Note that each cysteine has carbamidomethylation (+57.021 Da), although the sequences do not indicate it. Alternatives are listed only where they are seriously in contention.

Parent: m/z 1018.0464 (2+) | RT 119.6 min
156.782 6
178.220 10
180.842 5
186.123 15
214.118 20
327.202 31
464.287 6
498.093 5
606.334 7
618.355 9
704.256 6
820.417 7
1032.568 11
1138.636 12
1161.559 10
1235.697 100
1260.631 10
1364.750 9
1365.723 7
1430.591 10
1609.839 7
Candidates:
1. NVIVNMEPPPQTVAELVGK | highly likely
PTMs: none
Molecular formula: C90H151N23O28S
Error: -1.8 ppm
Intensity explained: 67%
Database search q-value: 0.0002
Protein: Tyrosine-protein phosphatase non-receptor type 13 (PTPN13, Q12923)
Assignments: {"186.12": "a2", "214.12": "b2", "327.20": "b3", "618.36": "y12++", "1138.64": "y11", "1235.70": "y12", "1364.75": "y13", "1609.84": "y15"}

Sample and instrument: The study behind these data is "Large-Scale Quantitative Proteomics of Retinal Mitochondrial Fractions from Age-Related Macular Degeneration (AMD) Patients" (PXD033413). The analysed material came from Homo sapiens. Recorded for this sample: material: retinal pigment epithelium, organelle-enriched fraction; clinical group: early AMD (Minnesota Grading System stage 2). Peptides were produced with trypsin as the protease. The experiment used Orbitrap Fusion Lumos as its mass spectrometer.